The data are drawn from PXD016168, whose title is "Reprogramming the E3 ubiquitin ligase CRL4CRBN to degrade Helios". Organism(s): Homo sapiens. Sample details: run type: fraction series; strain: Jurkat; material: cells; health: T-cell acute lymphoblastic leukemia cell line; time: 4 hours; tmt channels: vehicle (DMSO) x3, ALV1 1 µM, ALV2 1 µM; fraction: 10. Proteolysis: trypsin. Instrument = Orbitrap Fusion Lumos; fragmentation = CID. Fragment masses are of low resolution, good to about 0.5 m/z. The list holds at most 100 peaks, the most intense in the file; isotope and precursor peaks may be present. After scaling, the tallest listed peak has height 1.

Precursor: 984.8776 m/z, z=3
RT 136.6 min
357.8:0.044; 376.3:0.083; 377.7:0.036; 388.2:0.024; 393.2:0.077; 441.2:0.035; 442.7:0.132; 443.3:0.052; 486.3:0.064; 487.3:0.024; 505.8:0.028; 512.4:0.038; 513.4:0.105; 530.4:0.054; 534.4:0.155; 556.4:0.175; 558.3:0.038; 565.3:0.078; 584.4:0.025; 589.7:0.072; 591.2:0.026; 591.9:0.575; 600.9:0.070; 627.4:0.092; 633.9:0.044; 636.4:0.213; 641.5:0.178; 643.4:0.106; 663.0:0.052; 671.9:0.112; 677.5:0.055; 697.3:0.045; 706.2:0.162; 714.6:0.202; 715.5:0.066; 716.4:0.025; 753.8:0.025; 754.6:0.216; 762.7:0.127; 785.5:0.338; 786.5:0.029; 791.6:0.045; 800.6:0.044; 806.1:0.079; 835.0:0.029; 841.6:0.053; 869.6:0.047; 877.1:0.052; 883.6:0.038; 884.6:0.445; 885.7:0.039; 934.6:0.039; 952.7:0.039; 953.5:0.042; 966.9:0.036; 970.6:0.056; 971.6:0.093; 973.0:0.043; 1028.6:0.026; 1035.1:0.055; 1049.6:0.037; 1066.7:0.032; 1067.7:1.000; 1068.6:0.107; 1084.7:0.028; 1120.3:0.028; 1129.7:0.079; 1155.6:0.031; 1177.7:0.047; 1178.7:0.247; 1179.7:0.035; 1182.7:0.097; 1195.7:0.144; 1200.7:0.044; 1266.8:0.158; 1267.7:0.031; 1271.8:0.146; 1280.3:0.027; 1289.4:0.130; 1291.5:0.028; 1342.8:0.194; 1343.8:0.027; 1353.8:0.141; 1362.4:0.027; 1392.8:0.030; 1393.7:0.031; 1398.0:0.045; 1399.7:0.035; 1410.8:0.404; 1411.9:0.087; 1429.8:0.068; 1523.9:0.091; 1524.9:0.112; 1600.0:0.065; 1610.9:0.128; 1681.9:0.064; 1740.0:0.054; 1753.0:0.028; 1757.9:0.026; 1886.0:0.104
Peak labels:
- 376.3: y1 +K[TMT6plex]
- 513.4: y2 +H
- 584.4: y3 +A
- 641.5: y4 +G
- 754.6: y5 +L
- 869.6: y6 +D
- 970.6: y7 +T
- 1067.7: y8 +P
- 534.4: y8 2+
- 1195.7: y9 +Q
- 1266.8: y10 +A
- 633.9: y10 2+
- 1353.8: y11 +S
- 677.5: y11 2+
- 1410.8: y12 +G
- 1523.9: y13 +L
- 762.7: y13 2+
- 1610.9: y14 +S
- 806.1: y14 2+
- 1681.9: y15 +A
- 841.6: y15 2+
- 1753.0: y16 +A
- 877.1: y16 2+
- 1035.1: y20 2+
- 1084.7: y21 2+ +V
- 1120.3: y22 2+ +A
- 1155.6: y23 2+ +A
- 1291.5: y26 2+ +ASL
- 443.3: b3 +[TMT6plex]-AAA
- 530.4: b4 +S
- 643.4: b5 +L
- 714.6: b6 +A
- 785.5: b7 +A
- 884.6: b8 +V
- 971.6: b9 +S
- 1028.6: b10 +G
- 1129.7: b11 +T
- 1200.7: b12 +A
- 1271.8: b13 +A
- 1342.8: b14 +A
- 671.9: b14 2+
- 1429.8: b15 +S
- 1600.0: b17 +LG
- 800.6: b17 2+
- 1757.9: b19 +SA
- 1886.0: b20 +Q
- 1289.4: b27 2+
- 952.7: y7-H2O
- 1049.6: y8-H2O
- 1177.7: y9-H2O
- 1178.7: y9-NH3
- 1392.8: y12-H2O
- 1393.7: y12-NH3
- 512.4: b4-H2O
- 1182.7: b12-H2O
- 1524.9: b16-H2O
- 835.0: b18-H2O 2+
- 1740.0: b19-H2O
- 934.6: b20-H2O 2+
- 636.4: b13 2+ or y18-H2O 3+
- 786.5: b7 iso1
- 885.7: b8 iso1
- 1068.6: y8 iso1
- 1179.7: y9-NH3 iso1
- 1267.7: y10 iso1
- 1343.8: b14 iso1
Leading candidate: [TMT6plex]-AAASLAAVSGTAAASLGSAQPTDLGAHK[TMT6plex] [99%]
Modified residues: a TMT 6/10/11-plex tag on the N-terminus and a TMT 6/10/11-plex tag on K28
Molecular formula: C121[13C]8H216N34[15N]2O42
Error: +0.9 ppm
Share of listed intensity explained: 75%
Backbone bonds with an ion: 26 of 27
From protein: Interferon regulatory factor 2-binding protein 2 (IRF2BP2, Q7Z5L9)
Protein's organism: Homo sapiens
Measured neutral mass: 2951.611 Da